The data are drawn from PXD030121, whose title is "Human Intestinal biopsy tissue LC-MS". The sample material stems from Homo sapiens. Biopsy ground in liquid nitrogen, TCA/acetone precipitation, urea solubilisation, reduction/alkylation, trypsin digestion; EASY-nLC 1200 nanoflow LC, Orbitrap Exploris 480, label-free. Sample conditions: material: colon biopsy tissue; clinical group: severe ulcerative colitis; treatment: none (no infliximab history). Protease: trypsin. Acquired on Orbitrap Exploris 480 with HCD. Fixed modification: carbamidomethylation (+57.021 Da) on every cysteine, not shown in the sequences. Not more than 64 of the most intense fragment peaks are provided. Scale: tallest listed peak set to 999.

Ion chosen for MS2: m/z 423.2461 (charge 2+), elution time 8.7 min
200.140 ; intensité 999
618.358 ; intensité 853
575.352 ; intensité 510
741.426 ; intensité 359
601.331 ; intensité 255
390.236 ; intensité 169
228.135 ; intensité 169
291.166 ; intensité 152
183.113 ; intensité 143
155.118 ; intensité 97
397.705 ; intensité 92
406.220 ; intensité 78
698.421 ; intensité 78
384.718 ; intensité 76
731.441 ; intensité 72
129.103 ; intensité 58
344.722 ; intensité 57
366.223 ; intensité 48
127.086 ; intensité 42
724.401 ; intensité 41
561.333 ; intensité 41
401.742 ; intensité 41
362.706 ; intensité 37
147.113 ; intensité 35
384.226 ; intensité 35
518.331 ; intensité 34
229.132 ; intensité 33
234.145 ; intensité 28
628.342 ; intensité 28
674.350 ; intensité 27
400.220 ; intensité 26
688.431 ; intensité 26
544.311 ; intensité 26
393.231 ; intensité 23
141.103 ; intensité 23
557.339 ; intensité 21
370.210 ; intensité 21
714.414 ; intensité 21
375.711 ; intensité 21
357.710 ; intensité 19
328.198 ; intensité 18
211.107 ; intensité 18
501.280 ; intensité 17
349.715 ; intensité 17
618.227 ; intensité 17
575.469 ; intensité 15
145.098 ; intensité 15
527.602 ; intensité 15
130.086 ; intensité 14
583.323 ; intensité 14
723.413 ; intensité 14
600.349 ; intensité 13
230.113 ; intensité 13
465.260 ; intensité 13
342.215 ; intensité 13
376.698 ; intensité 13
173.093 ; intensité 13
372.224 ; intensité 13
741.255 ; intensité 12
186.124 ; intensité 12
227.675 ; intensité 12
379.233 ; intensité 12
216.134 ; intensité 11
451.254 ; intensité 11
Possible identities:
1. NLGK[Carbamyl]VGSK (prob. 0.90)
Theoretical neutral mass: 844.4767 Da; Precursor mass error: +1.2 ppm; Bonds covered: 7 of 7; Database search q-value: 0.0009; From protein: Albumin (ALB, P02768); Protein's organism: Homo sapiens; Observed mass: 844.478 Da; Stretches of unproven order: none
Interpreted peaks: a2 (200.140) | y6 (618.358) | y6-NH3 (601.331) | y4 (390.236) | b2 (228.135) | y3 (291.166) | y7 (731.441) | y1-H2O (129.103) | y7 2+ (366.223) | y5 (561.333) | y1 (147.113) | y2 (234.145) | y5-NH3 (544.311) | y7-NH3 (714.414) | y7-NH3 2+ (357.710) | internal GK[Carbamyl]V (328.198) | b2-NH3 (211.107) | y1-NH3 (130.086) | y6-H2O (600.349) | internal LGK[Carbamyl] (342.215) | y4-H2O (372.224) | y2-H2O (216.134)